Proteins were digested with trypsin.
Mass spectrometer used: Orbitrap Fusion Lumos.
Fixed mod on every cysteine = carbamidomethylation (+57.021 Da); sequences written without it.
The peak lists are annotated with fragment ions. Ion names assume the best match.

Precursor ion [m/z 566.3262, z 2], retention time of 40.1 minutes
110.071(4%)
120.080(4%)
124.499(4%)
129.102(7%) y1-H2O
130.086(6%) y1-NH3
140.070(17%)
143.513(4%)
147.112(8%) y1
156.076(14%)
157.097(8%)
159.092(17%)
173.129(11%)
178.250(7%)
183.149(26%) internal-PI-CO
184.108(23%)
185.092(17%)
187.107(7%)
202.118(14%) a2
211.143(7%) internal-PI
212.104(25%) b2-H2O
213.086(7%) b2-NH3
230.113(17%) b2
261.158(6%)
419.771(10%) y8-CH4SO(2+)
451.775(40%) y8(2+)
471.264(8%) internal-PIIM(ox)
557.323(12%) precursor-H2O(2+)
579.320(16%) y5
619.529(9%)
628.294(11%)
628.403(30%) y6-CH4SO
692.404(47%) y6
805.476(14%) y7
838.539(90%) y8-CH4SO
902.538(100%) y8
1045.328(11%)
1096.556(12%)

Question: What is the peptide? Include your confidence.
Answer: QTPIIM(ox)LTAK, near certain

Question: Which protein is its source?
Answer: Transcriptional regulatory protein SrrA (srrA, Q9L524), residues 73 to 82; number of other genes with the same peptide: 4.

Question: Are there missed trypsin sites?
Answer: The peptide contains none.